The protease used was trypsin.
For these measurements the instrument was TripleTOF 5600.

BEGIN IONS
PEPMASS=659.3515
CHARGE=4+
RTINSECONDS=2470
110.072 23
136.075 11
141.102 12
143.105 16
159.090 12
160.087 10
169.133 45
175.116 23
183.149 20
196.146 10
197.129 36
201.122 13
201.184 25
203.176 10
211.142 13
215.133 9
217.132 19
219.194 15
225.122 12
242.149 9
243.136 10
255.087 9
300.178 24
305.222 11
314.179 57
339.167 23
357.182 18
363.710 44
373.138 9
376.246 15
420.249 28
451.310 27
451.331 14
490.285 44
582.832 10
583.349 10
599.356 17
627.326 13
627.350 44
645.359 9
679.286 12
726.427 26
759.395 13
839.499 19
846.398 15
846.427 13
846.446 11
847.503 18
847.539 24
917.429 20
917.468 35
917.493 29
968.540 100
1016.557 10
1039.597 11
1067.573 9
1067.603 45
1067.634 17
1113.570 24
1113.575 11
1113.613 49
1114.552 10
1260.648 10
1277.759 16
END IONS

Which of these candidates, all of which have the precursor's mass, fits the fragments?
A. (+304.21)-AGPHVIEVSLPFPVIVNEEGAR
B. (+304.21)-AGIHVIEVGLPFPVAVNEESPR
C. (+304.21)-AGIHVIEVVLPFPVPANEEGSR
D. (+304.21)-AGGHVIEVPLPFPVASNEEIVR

Choose D, (+304.21)-AGGHVIEVPLPFPVASNEEIVR. Matched ions (b and y): 2 for A, 2 for B, 3 for C and 20 for D.

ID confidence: 0.99
Ion assignments:
- 110.072: imm. H
- 169.133: int. VP-CO
- 175.116: y1
- 183.149: int. PL-CO
- 197.129: int. VP
- 211.142: int. PL
- 314.179: b4++
- 363.710: b5++
- 376.246: b1
- 420.249: b6++
- 490.285: b3
- 582.832: b9++
- 599.356: a4
- 627.350: b4
- 645.359: y5
- 726.427: b5
- 759.395: y6
- 839.499: b6
- 846.427: y7
- 917.468: y8
- 968.540: b7
- 1016.557: y9
- 1067.603: b8
- 1113.575: y10
- 1260.648: y11
- 1277.759: b10